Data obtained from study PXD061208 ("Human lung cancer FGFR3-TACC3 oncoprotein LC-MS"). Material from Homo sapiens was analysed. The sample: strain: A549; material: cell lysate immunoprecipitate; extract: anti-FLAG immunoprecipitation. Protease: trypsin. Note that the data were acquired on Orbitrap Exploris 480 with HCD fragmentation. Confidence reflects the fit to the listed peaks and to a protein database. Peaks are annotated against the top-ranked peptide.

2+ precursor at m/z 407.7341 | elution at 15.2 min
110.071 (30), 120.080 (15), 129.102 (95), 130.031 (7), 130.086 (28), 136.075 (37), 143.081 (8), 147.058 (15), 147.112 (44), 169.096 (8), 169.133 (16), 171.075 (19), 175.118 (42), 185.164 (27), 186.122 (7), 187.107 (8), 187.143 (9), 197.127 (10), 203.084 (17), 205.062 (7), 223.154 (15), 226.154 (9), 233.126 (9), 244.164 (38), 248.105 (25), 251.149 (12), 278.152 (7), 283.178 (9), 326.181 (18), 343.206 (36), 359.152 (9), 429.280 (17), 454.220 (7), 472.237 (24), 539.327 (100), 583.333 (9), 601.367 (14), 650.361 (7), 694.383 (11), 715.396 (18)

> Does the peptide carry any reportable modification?
No reportable modification.

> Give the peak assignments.
147.112 [y1], 244.164 [y2], 715.396 [y6], 129.102 [y1-H2O], 130.086 [y1-NH3], 226.154 [y2-H2O], 650.361 [b6-H2O], 187.107 [a2]

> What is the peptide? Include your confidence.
{"VDDKIPK": "95%"}

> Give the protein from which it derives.
ATPase family gene 2 protein homolog A (AFG2A, Q8NB90), residues 55 to 61.

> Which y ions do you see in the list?
y1, y2 and y6.